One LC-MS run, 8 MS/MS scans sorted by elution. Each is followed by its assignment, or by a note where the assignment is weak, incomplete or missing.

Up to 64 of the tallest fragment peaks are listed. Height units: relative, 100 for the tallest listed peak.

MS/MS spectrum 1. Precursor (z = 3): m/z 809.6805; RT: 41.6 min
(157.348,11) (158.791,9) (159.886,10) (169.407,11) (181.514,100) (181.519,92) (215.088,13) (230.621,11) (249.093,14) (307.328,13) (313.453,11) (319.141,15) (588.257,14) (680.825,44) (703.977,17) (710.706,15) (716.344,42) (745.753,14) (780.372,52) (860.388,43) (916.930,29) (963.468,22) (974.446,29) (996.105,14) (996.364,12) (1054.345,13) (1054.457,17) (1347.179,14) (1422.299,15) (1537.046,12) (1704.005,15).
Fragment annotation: 963.47 is y9, 680.83 is y12++ +PYH, 716.34 is y13++ +A, 780.37 is y15++ +GA, 860.39 is y16++ +C[+57.0215], 916.93 is y17++ +L, 974.45 is y18++ +D, 1054.46 is y19++ +C[+57.0215], 996.36 is b9
Candidates: {"GDFC[+57.0215]DLC[+57.0215]GAAPYHGGLTC[+57.0215]TQAR": "90%"}
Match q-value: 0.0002

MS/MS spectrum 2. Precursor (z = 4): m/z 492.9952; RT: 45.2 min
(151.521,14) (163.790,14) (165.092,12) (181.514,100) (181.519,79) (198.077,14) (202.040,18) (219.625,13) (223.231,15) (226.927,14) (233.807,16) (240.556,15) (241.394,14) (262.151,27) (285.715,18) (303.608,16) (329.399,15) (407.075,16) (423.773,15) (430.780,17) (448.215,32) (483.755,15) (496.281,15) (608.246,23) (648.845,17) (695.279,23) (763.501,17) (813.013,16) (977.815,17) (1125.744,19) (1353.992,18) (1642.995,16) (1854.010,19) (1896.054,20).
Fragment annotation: 262.15 is y2 +SR, 448.22 is y4 +AD, 608.25 is y5 +C[+57.0215], 695.28 is y6 +S
Candidates: {"ATAAGQKPFAAFLSC[+57.0215]ADSR": "60%"}

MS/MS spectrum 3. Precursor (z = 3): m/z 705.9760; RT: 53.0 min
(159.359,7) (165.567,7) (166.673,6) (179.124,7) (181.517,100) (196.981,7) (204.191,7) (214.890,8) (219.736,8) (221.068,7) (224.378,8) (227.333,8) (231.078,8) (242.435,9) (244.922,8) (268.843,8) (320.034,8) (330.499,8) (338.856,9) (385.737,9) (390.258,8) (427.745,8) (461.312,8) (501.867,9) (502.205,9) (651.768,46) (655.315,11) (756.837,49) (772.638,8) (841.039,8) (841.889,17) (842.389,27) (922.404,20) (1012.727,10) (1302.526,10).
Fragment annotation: 1302.53 is y10, 651.77 is y10++, 756.84 is y12++ +PL, 841.89 is y14++ +GL, 842.39 is y14++ isotope
Candidates: {"AAMC[+57.0215]GLPLPC[+57.0215]GHWC[+57.0215]C[+57.0215]GLR": "60%"}

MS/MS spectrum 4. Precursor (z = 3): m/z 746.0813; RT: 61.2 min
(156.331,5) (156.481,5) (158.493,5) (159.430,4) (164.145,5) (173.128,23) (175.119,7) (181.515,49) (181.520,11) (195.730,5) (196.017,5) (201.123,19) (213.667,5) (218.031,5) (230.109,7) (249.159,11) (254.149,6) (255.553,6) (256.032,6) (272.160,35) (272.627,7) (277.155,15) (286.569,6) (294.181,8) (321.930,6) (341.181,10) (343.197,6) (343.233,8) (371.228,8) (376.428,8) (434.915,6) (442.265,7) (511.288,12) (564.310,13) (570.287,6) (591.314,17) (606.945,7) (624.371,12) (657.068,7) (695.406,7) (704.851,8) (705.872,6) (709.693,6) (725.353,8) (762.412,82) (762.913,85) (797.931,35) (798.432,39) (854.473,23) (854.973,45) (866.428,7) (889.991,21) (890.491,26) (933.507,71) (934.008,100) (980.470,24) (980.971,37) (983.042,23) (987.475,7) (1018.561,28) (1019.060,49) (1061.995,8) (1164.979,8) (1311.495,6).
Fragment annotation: 175.12 is y1 +R, 564.31 is y10++, 762.41 is y14++, 797.93 is y15++ +A, 854.47 is y16++ +L, 889.99 is y17++ +A, 933.51 is y18++ +S, 983.04 is y19++ +V, 1018.56 is y20++ +A, 201.12 is b2 +TV, 272.16 is b3 +A, 371.23 is b4 +V, 254.15 is b3-H2O, 511.29 is b6-H2O, 624.37 is b7-H2O, 695.41 is b8-H2O, 173.13 is a2, 343.23 is a4, 343.20 is int(SALA), 762.91 is y14++ isotope, 798.43 is y15++ isotope, 854.97 is y16++ isotope, 890.49 is y17++ isotope, 934.01 is y18++ isotope, 1019.06 is y20++ isotope
Candidates: {"TVAVSALAPALDLTVRPAAEDR": "90%"}
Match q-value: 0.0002

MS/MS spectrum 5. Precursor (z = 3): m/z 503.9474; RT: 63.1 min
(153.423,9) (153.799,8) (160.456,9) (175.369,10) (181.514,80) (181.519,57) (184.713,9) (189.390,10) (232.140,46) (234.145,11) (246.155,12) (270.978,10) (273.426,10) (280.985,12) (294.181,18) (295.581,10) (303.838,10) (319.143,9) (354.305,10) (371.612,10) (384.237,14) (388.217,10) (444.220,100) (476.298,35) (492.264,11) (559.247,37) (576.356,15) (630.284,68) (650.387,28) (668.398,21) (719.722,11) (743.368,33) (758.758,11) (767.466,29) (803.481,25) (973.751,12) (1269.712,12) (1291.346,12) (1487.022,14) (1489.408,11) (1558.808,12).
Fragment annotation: 232.14 is y2 +GR, 444.22 is y4 +PD, 559.25 is y5 +D, 630.28 is y6 +A, 743.37 is y7 +L, 668.40 is b7, 767.47 is b8 +V, 650.39 is b7-H2O
Candidates: {"TAAPLTLVLADPDGR": "90%"}
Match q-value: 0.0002

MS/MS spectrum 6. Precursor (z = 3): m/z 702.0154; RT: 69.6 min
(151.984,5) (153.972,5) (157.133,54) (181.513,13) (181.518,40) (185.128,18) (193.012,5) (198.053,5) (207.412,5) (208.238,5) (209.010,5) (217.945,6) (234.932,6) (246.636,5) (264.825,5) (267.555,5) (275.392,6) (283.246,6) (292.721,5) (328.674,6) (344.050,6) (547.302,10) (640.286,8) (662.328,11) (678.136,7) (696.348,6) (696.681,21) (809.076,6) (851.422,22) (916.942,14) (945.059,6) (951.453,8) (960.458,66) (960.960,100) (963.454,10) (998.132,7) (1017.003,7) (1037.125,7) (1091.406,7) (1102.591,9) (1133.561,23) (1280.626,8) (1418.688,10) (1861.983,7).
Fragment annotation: 547.30 is y4, 662.33 is y5 +D, 963.45 is y8 +SDV, 1133.56 is y10 +GI, 1280.63 is y11 +F, 851.42 is y15++, 916.94 is y16++ +M, 960.46 is y17++ +S, 1017.00 is y18++ +L, 185.13 is b2 +AL, 951.45 is y17-H2O++, 157.13 is a2, 960.96 is y17++ isotope
Candidates: {"ALSMGNLHFGISDVDQMIR": "99%"}
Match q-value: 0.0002

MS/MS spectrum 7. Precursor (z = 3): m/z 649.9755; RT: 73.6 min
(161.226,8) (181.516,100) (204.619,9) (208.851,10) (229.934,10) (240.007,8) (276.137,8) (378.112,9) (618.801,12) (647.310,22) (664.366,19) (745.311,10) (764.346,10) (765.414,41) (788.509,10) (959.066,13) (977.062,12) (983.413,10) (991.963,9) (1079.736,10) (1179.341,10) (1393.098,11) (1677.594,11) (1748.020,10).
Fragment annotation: 664.37 is y5, 765.41 is y6 +T, 618.80 is y10++, 647.31 is y11++ +G
Candidates: {"GVSYTFGPDC[+57.0215]VTEFLQK": "90%"}
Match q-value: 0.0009

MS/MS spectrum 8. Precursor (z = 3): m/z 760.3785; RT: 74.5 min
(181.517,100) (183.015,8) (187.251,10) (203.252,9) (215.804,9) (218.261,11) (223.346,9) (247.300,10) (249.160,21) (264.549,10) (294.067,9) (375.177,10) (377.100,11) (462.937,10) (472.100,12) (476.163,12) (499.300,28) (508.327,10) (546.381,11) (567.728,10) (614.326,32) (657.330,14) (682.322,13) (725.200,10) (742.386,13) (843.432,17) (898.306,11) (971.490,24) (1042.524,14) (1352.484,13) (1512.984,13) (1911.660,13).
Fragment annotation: 499.30 is y4, 614.33 is y5 +D, 742.39 is y6 +Q, 843.43 is y7 +T, 971.49 is y8 +Q, 1042.52 is y9 +A, 682.32 is b6, 249.16 is a2
Candidates: {"YINGYAIVEDVAQTQDPLNR": "90%"}
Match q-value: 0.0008

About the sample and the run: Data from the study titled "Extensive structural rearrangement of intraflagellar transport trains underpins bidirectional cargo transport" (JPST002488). In terms of species, the sample is from Chlamydomonas reinhardtii. Deciliated cilia cross-linked in situ with 1 mM DSSO, acetone precipitated, reduced, alkylated, digested with trypsin/LysC, C18 desalted, fractionated by Superdex 30 size exclusion chromatography; Orbitrap Eclipse LC-MS with FAIMS at several compensation voltages. Sample conditions: strain: CC-4422 (dhc1b-3, mt+); genotype: dhc1b-3 temperature-sensitive dynein-2 heavy chain mutant; material: cilia; treatment: 34 °C for 10 hours, in situ DSSO cross-linking; medium: Tris-acetate-phosphate (TAP); extract: DSSO cross-linked peptides, size exclusion chromatography fraction; fraction: SEC C4. Digested with trypsin. Mass spectrometer used: Orbitrap Eclipse.